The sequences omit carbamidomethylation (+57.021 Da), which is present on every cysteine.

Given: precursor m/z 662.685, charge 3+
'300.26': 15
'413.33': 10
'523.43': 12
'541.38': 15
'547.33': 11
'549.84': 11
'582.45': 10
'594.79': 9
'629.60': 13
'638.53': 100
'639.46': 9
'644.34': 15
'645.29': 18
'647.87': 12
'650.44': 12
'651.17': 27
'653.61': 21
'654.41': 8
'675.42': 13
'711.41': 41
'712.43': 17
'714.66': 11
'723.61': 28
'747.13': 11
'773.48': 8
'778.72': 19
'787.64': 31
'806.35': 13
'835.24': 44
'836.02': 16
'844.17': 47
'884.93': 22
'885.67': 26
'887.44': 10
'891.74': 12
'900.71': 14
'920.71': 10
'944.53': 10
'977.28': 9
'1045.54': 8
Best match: DAIIQGLTETGNDLDLVAK
Conf.: 99%
Other contenders: none found
Modifications: none
Bond coverage: 11 of 18
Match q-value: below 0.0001
Assignments: y12(2+) 638.53 | y16(2+) 844.17 | b16(2+) or y16-H2O(2+) 835.24 | b7 711.41 | y15(2+) 787.64 | y14(2+) 723.61 | b17(2+) 884.93 | b7 13C 712.43 | b3 300.26 | b5 541.38 | y17(2+) 900.71 | y10(2+) or b5-H2O 523.43 | b18(2+) 920.71 | y9 944.53 | b4 413.33 | y8 887.44 | y10 1045.54 | y7 773.48

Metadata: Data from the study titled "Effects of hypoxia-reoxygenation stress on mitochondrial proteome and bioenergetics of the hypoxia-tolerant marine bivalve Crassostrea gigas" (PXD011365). The material is from Magallana gigas. Experimental condition: material: gill mitochondria; extract: phosphoprotein-enriched mitochondrial proteins. enzyme=trypsin. MS2 resolution: low (0.5 m/z tolerance).